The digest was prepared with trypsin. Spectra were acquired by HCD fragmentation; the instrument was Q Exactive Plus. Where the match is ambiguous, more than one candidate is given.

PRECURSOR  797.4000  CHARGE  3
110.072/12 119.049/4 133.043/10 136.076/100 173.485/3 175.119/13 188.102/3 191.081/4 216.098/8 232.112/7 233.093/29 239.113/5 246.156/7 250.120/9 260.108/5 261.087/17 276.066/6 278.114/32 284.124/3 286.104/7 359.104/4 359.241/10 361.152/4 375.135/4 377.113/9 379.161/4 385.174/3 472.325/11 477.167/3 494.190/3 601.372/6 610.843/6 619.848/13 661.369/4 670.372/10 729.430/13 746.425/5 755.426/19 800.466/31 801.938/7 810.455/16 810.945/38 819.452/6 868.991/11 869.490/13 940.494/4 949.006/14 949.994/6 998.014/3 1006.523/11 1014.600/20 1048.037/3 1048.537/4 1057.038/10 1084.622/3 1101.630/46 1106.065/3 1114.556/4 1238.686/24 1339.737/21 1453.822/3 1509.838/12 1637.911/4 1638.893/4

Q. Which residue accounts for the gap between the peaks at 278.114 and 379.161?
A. Spacing 101.047 -> threonine (T), residue mass 101.048.

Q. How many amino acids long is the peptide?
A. Residues: 20.

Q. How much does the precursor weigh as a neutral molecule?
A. 2389.178 Da, calculated as (m/z − 1.00728) × 3.

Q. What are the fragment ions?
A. y1 175.119 | y2 246.156 | y3 359.241 | y4 472.325 | y5 601.372 | y6 729.430 | y7 800.466 | y8 1014.600 | y9 1101.630 | y10 1238.686 | y10(2+) 619.848 | y11 1339.737 | y11(2+) 670.372 | y13 1509.838 | y13(2+) 755.426 | y14 1637.911 | y14(2+) 819.452 | y15(2+) 868.991 | y16(2+) 949.006 | y17(2+) 1006.523 | y18(2+) 1057.038 | b2 278.114 | b3 379.161 | b4 494.190 | y10-H2O(2+) 610.843 | y11-H2O(2+) 661.369 | y13-H2O(2+) 746.425 | y14-H2O(2+) 810.455 | y14-NH3(2+) 810.945 | y16-NH3(2+) 940.494 | y17-NH3(2+) 998.014 | y18-H2O(2+) 1048.037 | y18-NH3(2+) 1048.537 | b2-H2O 260.108 | b2-NH3 261.087 | b3-H2O 361.152 | b4-NH3 477.167 | a2 250.120 | int(NT-CO) 188.102 | int(NT) 216.098 | int(TH) 239.113 | int(DC[Carbamidomethyl]) 276.066 | int(TDC[Carbamidomethyl]-H2O) 359.104 | int(DC[Carbamidomethyl]V) 375.135 | int(TDC[Carbamidomethyl]) 377.113 | immonium H 110.072 | immonium C(cam) 133.043 | immonium Y 136.076 | y15(2+) M+1 869.490

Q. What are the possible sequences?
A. YNTDC[Carbamidomethyl]VQGLTHSK[hydroxyisobutyryl]AQEILAR
Probability correct: 90%

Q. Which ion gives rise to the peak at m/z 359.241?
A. The ion at m/z 359.241 is y3, corresponding to the last 3 residues (LAR), charge 1+.

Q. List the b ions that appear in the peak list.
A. b2, b3 and b4.